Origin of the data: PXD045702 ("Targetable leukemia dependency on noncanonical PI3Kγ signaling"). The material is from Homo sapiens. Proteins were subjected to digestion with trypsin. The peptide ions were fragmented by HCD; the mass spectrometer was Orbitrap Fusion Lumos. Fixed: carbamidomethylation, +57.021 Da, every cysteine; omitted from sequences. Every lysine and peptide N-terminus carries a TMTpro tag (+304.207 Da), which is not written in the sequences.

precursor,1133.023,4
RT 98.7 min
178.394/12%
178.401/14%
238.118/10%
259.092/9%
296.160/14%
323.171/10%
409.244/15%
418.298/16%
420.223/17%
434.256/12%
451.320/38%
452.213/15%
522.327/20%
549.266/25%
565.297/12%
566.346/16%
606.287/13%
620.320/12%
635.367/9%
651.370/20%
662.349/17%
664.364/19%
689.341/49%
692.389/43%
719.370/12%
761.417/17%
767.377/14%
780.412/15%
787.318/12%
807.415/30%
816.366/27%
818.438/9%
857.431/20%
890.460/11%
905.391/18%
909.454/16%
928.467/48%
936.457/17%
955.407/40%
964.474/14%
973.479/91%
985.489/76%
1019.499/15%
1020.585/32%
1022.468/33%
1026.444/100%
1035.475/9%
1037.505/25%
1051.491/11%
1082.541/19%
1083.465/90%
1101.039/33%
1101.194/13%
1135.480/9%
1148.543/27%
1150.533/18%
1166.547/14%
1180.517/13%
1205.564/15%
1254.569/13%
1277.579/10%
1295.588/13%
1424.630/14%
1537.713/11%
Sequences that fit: {"EGES[Phospho]PAAGPPPQELVEEEPSAPPTLLEEETEDGS[Phospho]DK": "almost certain"}
PTMs: phosphorylation on S4 and phosphorylation on S34; Source protein: Proline-, glutamic acid- and leucine-rich protein 1 (PELP1, Q8IZL8); Neutral mass: 4528.063 Da; Residues the ladder does not order: G2-E3, P5-A6, P11-A21, P22-E29, T30-E31, D32-S34
What each peak is: 1026.444 -> b7, 973.479 -> y15-H3PO4(2+), 1083.465 -> b8, 985.489 -> b8-H3PO4, 689.341 -> b4-H3PO4, 928.467 -> b7-H3PO4, 692.389 -> y4-H3PO4, 955.407 -> b6, 451.320 -> y1, 1022.468 -> y15(2+), 1101.039 -> y18-H3PO4(2+), 807.415 -> y5-H3PO4, 549.266 -> int. PPPQE, 1037.505 -> y7-H3PO4, 857.431 -> b6-H3PO4, 651.370 -> int. PPTLLE, 522.327 -> int. PPTLL, 1082.541 -> b9-H3PO4, 664.364 -> int. PPQELV, 905.391 -> y5, 420.223 -> int. PPPQ, 936.457 -> y6-H3PO4, 662.349 -> int. PPPQEL, 566.346 -> y2, 452.213 -> int. PPQE, 409.244 -> int. PPTL, 1424.630 -> y10-H3PO4, 1166.547 -> y8-H3PO4, 296.160 -> int. PPT, 1180.517 -> b9, 1295.588 -> y9-H3PO4, 787.318 -> b4, 434.256 -> b1, 565.297 -> int. PPQEL, 620.320 -> b3, 1537.713 -> y11-H3PO4, 1277.579 -> b10, 323.171 -> int. PPQ, 635.367 -> y3-H3PO4, 1135.480 -> y7, 259.092 -> int. EE